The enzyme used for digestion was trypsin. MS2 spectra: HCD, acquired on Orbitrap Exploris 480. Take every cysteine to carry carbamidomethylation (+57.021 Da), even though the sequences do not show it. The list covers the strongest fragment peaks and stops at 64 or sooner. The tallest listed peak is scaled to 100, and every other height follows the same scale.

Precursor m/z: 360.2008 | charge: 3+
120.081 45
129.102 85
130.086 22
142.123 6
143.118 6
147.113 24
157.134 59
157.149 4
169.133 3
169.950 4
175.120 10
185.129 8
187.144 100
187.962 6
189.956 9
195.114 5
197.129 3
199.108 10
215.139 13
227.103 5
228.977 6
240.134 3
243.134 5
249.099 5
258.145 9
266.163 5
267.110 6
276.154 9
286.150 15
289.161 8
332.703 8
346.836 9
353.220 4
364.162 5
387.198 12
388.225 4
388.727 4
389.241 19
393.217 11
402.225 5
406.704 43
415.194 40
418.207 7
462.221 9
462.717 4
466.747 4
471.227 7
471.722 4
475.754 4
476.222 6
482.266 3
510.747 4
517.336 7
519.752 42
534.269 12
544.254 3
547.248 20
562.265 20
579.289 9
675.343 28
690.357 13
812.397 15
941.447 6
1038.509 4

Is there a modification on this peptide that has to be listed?
Modifications to report: none.

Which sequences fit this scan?
REEFKLEK
Reliability: 99%

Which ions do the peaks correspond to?
mz,ion
120.081,immonium F
129.102,y1-18
130.086,y1-17
147.113,y1
258.145,y2-18
276.154,y2
286.150,b2
332.703,y5(2+)
387.198,a3
388.225,y6-18(2+)
389.241,y3
393.217,b6-18(2+)
402.225,b6(2+)
415.194,b3
466.747,b7(2+)
517.336,y4
534.269,a4
544.254,b4-18
562.265,b4
690.357,b5

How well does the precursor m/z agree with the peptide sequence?
Calculation gives m/z 360.2012, hence an error of -1.2 ppm.

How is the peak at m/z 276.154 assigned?
Identity of m/z 276.154: y2 - the last 2 residues (EK), charge 1+.

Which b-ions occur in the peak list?
b2, b3, b4, b5, b6 and b7.